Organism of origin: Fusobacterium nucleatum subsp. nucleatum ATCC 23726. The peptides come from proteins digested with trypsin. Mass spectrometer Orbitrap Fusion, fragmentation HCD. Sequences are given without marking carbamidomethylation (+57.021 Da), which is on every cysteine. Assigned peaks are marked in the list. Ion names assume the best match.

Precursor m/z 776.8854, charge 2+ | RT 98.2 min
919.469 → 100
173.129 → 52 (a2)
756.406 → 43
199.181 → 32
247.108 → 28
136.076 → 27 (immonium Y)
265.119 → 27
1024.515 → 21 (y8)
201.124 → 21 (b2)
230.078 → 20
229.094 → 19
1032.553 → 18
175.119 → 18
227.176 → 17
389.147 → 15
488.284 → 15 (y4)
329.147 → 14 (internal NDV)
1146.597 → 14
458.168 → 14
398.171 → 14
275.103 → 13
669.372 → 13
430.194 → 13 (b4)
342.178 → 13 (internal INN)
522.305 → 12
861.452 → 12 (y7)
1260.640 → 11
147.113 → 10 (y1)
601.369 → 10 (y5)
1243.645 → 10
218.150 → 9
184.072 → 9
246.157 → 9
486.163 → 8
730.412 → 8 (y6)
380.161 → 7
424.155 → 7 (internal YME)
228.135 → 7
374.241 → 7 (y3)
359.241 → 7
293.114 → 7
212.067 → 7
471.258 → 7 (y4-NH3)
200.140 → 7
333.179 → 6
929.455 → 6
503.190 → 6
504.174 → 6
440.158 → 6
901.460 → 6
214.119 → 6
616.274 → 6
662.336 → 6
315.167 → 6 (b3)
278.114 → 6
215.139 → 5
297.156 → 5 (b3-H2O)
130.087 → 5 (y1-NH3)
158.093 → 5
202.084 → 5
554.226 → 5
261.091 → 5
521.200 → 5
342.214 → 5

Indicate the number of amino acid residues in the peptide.
Its length is 13 residues.

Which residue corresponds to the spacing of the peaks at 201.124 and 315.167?
It works out to 114.043, which fits asparagine (N) (residue mass 114.043).

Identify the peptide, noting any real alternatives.
SINDVYMEINNLK (very strong, 99%)
Probably mixed in: EYNNIYSFYLAR, charge 2, m/z 776.88; its peaks: 175.119 y1, 246.157 y2, 293.114 b2, 359.241 y3, 521.200 b4, 522.305 y4, 669.372 y5, 756.406 y6, 919.469 y7, 1032.553 y8, 1146.597 y9, 1260.640 y10